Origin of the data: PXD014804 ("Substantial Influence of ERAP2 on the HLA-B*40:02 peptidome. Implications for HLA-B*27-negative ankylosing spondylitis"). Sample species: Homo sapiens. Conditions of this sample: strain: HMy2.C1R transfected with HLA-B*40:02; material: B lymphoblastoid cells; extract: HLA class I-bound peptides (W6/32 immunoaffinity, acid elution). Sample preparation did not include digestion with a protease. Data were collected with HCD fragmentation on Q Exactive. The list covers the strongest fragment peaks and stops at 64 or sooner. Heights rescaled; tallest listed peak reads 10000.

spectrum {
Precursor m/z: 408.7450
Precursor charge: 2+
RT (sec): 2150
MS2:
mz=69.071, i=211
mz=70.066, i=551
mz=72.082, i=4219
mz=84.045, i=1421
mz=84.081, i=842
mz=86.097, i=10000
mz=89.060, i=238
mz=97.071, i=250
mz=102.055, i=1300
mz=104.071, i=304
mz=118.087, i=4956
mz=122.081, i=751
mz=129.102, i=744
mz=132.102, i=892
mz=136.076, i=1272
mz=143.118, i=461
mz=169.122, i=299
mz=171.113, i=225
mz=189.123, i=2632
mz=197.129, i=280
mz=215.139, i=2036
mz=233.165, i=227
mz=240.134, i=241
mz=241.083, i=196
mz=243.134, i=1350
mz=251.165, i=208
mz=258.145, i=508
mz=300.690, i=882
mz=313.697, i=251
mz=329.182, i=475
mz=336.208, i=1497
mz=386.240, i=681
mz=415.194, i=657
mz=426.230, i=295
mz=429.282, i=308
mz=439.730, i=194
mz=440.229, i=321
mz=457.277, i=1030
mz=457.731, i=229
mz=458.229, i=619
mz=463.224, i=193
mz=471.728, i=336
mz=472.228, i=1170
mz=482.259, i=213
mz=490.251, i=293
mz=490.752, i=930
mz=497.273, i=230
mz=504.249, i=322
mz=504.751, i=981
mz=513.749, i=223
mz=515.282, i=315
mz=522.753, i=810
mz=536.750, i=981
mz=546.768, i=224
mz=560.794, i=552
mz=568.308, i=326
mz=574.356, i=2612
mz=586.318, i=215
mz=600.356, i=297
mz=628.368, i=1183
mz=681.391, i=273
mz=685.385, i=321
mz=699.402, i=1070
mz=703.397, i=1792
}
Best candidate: LESGKIAV
Match confidence: leaning, 75%
Assigned peaks:
y1 +V	118.087
y2 +A	189.123
y6	574.356
y7 +E	703.397
b2 +LE	243.134
b5 +SGK	515.282
b5++	258.145
b6 +I	628.368
b7 +A	699.402
y2-H2O	171.113
y7-H2O	685.385
b5-H2O	497.273
b7-H2O	681.391
a2	215.139
internal SGKI	386.240
Imm-V	72.082
Imm-E-H2O	84.045
Imm-K-NH3	84.081
Imm-L/I	86.097
Imm-E	102.055